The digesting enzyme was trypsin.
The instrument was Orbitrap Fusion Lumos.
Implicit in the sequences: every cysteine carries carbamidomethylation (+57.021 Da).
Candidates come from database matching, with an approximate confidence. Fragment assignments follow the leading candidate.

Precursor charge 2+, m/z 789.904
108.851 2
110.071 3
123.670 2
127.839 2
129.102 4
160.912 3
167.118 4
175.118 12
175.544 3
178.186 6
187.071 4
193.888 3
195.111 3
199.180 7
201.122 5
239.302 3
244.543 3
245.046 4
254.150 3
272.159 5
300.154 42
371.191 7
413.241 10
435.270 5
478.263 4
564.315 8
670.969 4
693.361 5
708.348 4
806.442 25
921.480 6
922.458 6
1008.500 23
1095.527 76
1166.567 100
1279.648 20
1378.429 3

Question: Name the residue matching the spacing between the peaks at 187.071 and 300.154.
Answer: A gap of 113.083 fits leucine or isoleucine (L/I), residue mass 113.084.

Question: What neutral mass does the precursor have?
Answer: Applying (m/z − 1.00728) × 2 yields 1577.793 Da.

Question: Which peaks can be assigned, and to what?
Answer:
- y1, 175.12
- b2, 187.07
- a3, 272.16
- b3, 300.15
- b4, 413.24
- y3, 435.27
- y4, 564.32
- y5, 693.36
- y6, 806.44
- y7, 921.48
- y8, 1008.50
- y9, 1095.53
- y10, 1166.57
- y11, 1279.65

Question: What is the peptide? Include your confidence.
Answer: ADIIASSDIEEFLR
Match confidence: 0.99

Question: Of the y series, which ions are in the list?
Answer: y1, y3, y4, y5, y6, y7, y8, y9, y10 and y11.

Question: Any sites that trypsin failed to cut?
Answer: The peptide contains none.

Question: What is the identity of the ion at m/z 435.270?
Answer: The peak at m/z 435.270 belongs to y3, i.e. the last 3 residues (FLR), charge 1+.